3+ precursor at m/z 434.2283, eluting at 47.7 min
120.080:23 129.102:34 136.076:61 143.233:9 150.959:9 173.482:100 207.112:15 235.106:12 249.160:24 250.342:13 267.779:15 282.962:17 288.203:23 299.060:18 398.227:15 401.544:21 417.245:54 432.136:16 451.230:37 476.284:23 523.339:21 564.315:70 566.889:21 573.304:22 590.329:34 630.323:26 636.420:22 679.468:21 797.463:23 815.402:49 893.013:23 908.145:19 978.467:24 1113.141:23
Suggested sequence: KLYANM(ox)FERL (very high)
Mods: oxidation on M6
Chemical formula: C59H93N15O16S
Calculated monoisotopic mass: 1299.6645 Da
Matched intensity: 33%
Cleavages seen: 5 of 9
Organism: Homo sapiens
Precursor neutral mass: 1299.663 Da
What each peak is:
120.080  imm. F
136.076  imm. Y
288.203  y2
417.245  y3
476.284  b4
564.315  y4
573.304  b5-17
590.329  b5

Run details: In terms of species, the sample is from Homo sapiens. Conditions of this sample: run type: fraction series; strain: SK-N-MC expressing HLA-A*02:01; material: cells; health: Ewing sarcoma; treatment: untreated; extract: HLA class I peptides (bb7.2 immunoprecipitation); fraction: 7. Keep in mind that nobody digested this sample with a protease before measuring it. The experiment used Orbitrap Fusion as its mass spectrometer.